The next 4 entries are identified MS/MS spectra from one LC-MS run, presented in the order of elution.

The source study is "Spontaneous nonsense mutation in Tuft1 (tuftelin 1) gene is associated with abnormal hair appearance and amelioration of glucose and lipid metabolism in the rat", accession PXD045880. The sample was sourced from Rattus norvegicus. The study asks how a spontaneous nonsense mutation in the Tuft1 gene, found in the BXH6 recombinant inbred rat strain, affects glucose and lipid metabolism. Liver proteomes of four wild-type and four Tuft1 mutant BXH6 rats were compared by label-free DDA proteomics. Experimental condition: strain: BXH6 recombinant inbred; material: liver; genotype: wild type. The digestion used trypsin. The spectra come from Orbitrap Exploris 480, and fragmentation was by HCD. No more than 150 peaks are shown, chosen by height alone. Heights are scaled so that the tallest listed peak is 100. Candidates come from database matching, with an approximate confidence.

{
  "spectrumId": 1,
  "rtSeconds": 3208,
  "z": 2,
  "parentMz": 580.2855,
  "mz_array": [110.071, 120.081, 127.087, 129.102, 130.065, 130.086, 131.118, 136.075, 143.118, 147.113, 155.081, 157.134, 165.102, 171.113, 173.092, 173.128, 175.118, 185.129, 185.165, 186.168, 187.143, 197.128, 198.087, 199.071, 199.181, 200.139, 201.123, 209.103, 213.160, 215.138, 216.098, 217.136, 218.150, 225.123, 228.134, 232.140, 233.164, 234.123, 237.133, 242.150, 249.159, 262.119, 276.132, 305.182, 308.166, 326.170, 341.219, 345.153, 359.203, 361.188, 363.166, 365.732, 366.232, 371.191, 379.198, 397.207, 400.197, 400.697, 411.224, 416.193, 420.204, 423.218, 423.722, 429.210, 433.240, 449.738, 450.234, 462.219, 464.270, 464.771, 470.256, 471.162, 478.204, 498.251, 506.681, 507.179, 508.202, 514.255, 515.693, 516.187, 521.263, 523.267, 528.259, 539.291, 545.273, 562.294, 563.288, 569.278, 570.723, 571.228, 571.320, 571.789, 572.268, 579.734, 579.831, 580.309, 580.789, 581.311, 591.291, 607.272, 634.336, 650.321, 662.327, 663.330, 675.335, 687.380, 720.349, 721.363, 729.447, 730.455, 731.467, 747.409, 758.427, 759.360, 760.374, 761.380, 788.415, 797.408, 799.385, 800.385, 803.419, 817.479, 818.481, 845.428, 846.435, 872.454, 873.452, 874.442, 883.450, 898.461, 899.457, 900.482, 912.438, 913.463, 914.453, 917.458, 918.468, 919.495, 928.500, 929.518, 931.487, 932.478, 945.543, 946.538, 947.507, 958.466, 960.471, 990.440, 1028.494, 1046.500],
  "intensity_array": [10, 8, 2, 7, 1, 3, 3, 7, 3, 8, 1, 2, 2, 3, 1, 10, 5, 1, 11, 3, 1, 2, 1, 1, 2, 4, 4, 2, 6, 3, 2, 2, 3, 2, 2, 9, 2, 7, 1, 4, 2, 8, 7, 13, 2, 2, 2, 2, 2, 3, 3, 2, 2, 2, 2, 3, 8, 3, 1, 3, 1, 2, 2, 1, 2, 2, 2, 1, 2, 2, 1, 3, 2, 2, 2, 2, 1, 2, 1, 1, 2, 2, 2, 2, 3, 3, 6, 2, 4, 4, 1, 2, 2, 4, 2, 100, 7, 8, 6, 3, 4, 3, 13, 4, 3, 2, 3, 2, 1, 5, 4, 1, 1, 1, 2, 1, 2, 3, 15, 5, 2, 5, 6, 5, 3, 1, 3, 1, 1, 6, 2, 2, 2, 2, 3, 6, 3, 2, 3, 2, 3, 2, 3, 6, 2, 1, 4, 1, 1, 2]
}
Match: NFVHALMDGR (almost certain)
Elemental formula: C50H78N16O14S | Protein: Thymidine phosphorylase (Tymp, Q5FVR2) | Location: 49-58
Peak identities: {"799.39": "y7", "662.33": "y6", "110.07": "imm H", "232.14": "y2", "400.20": "y7++", "120.08": "imm F", "262.12": "b2", "234.12": "a2", "591.29": "y5", "898.46": "y8", "175.12": "y1", "800.39": "y7 isotope", "663.33": "y6 isotope", "400.70": "y7++ isotope", "361.19": "b3", "449.74": "y8++", "899.46": "y8 isotope", "523.27": "y9++", "498.25": "b4", "569.28": "b5", "514.26": "y9-H2O++", "478.20": "y4", "1028.49": "y9-NH3"}

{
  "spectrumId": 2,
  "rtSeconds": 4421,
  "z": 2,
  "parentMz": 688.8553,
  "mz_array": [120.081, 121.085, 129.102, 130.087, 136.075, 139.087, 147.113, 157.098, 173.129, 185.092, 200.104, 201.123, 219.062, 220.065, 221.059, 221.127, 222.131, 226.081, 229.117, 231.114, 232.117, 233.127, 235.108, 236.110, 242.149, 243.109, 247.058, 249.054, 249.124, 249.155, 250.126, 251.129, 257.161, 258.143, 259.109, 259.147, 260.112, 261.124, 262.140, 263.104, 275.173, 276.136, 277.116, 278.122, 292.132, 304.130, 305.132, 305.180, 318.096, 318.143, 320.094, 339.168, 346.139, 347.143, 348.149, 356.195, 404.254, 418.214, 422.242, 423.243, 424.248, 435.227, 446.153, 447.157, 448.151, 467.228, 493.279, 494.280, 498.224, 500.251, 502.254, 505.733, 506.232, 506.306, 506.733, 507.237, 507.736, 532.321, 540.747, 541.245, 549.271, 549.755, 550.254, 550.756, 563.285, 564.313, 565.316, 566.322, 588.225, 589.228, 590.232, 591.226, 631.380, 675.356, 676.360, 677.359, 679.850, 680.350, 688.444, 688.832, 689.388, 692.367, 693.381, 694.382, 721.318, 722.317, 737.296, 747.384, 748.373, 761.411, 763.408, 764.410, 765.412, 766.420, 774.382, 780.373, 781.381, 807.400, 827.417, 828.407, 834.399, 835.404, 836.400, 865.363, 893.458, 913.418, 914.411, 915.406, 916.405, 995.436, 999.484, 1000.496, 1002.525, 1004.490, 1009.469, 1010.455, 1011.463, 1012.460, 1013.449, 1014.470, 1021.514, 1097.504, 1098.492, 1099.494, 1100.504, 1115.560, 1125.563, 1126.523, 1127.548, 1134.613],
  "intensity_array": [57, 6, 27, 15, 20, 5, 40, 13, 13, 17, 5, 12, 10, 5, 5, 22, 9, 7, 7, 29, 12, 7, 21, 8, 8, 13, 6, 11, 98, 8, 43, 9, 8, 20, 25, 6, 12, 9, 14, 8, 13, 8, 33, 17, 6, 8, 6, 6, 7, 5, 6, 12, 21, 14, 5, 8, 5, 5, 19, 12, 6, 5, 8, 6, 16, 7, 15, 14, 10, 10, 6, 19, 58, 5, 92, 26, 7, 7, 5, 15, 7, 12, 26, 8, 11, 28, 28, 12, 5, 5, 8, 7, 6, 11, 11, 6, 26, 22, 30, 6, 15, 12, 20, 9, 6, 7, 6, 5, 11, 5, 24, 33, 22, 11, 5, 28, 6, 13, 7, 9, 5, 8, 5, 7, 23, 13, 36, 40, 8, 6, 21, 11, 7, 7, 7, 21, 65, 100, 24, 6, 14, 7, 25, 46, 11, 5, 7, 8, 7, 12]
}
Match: QNLQIC[+45.9877]VQVASK (highly likely)
Elemental formula: C57H101N17O18S2 | Protein: Clathrin heavy chain (Cltc, A0A8I6AGZ0) | Location: 677-688
Peak identities: {"147.11": "y1", "780.37": "y7", "129.10": "y1-H2O", "679.85": "parent-H2O++", "893.46": "y8", "680.35": "parent-H2O++ isotope", "130.09": "y1-NH3", "1021.51": "y9", "243.11": "b2", "1134.61": "y10", "339.17": "b3-NH3", "356.20": "b3", "1126.52": "b10-NH3", "467.23": "b4-NH3", "1004.49": "y9-NH3", "1125.56": "b10-H2O", "226.08": "b2-NH3", "305.18": "y3", "502.25": "y9-H2O++", "781.38": "y7 isotope", "631.38": "y6", "404.25": "y4"}

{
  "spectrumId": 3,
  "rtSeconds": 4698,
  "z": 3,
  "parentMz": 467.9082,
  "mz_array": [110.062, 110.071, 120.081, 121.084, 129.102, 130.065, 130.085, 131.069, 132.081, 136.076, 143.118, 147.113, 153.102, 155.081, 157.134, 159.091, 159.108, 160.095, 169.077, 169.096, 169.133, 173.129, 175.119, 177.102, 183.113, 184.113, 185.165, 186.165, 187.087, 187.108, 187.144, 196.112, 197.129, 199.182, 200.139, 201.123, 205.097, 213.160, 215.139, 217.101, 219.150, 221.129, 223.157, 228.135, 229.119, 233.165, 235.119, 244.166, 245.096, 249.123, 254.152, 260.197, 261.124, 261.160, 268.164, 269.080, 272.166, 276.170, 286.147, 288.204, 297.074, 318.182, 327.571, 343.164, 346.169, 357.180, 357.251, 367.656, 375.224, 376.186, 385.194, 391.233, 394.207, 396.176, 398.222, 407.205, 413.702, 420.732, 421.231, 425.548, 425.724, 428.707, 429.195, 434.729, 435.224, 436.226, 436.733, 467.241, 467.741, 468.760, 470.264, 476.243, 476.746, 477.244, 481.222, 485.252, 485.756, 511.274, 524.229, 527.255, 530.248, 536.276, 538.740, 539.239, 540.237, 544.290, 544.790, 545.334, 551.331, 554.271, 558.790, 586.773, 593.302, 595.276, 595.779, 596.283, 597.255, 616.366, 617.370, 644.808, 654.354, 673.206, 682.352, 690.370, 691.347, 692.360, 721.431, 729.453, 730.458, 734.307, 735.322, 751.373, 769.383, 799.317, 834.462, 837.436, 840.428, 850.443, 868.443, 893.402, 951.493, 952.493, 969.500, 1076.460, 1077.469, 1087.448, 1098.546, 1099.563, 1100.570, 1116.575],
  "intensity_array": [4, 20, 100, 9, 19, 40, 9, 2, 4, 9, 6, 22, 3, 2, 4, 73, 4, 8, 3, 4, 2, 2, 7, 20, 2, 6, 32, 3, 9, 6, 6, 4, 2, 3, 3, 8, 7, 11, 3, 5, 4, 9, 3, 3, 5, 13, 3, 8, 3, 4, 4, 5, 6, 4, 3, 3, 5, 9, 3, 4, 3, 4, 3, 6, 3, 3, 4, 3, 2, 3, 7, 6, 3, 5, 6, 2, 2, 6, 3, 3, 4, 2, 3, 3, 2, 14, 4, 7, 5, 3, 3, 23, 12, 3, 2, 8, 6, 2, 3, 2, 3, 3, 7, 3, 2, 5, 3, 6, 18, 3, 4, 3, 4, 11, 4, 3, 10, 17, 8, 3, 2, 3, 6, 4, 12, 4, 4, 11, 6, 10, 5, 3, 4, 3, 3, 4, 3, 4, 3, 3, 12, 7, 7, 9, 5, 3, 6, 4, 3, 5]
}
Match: IVIDNIHGC[+45.9877]PFK (almost certain)
Elemental formula: C63H100N16O16S2 | Protein: FAST kinase domain-containing protein 2, mitochondrial (Fastkd2, Q5M7V7) | Location: 345-356
Peak identities: {"120.08": "imm F", "185.17": "a2", "147.11": "y1", "110.07": "imm H", "129.10": "y1-H2O", "213.16": "b2", "595.28": "y10++", "734.31": "y6", "597.26": "y5", "276.17": "y2-H2O", "121.08": "imm F isotope", "1076.46": "y9", "130.09": "y1-NH3", "538.74": "y9++", "343.16": "int. IDN", "391.23": "y3", "1077.47": "y9 isotope", "595.78": "y10++ isotope", "596.28": "y10++ 2nd isotope", "539.24": "y9++ isotope", "586.77": "y10-NH3++", "644.81": "y11++", "367.66": "y6++", "481.22": "y8++"}

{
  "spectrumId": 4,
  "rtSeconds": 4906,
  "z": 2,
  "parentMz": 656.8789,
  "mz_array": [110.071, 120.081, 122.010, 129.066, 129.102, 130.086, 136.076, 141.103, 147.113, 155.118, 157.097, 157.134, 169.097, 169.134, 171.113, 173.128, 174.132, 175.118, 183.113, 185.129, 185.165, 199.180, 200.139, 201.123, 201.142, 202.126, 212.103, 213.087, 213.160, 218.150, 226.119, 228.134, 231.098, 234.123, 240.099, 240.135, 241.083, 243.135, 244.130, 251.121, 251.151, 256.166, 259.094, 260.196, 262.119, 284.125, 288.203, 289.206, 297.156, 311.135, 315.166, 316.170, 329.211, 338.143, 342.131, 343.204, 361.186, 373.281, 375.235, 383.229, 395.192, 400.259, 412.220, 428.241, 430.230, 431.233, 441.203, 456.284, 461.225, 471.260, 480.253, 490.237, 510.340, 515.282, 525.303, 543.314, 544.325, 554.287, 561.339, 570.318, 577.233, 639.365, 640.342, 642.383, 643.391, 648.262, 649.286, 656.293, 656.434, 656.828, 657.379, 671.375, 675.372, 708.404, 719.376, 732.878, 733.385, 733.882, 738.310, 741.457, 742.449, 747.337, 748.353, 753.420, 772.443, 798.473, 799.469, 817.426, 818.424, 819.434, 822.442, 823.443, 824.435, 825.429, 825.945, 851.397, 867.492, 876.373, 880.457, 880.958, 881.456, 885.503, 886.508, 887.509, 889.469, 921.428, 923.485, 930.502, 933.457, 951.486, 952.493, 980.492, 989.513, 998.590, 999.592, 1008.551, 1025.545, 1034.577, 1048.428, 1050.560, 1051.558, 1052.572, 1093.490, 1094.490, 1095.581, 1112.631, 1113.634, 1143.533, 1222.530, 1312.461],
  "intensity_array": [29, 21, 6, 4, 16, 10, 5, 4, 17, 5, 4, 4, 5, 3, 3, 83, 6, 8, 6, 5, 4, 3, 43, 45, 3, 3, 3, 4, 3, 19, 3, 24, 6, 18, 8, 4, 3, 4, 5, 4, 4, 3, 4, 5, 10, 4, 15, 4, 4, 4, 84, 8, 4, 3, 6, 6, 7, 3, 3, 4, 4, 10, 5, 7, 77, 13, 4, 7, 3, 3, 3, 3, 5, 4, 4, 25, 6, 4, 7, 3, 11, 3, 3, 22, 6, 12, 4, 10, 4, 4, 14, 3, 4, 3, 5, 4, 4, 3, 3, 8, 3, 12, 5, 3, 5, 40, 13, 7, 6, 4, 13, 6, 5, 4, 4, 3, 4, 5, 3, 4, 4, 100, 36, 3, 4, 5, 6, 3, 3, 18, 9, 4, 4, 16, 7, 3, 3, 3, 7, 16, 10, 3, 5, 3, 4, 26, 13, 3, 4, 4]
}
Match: SINISGVVLPDAK (almost certain)
Elemental formula: C58H101N15O19 | Protein: Galectin-9 (Lgals9, P97840) | Location: 239-251
Peak identities: {"885.50": "y9", "315.17": "b3", "173.13": "a2", "430.23": "y4", "201.12": "b2", "200.14": "y2-H2O", "798.47": "y8", "886.51": "y9 isotope", "1112.63": "y11", "543.31": "y5", "228.13": "int. IN", "642.38": "y6", "218.15": "y2", "147.11": "y1", "998.59": "y10", "129.10": "y1-H2O", "799.47": "y8 isotope", "431.23": "y4 isotope", "1113.63": "y11 isotope", "130.09": "y1-NH3", "741.46": "y7", "316.17": "b3 isotope", "999.59": "y10 isotope", "643.39": "y6 isotope", "174.13": "a2 isotope", "183.11": "b2-H2O", "412.22": "y4-H2O", "244.13": "int. SGV", "525.30": "y5-H2O", "297.16": "b3-H2O", "213.09": "int. PD", "515.28": "b5", "157.10": "int. GV", "867.49": "y9-H2O", "284.13": "int. PDA", "185.17": "int. VL-CO", "887.51": "y9 2nd isotope", "202.13": "b2 isotope", "213.16": "int. VL", "753.42": "b8-NH3", "671.38": "b7", "201.14": "y2-H2O isotope", "226.12": "int. SGV-H2O", "256.17": "int. GVV"}
Probable co-eluting peptide: NFVENFSVISR (2+), giving y1 175.12, b2 262.12, b3 361.19, y3 375.24, y5 561.34, y6 708.40, y7 822.44, y8 951.49, y9 1050.56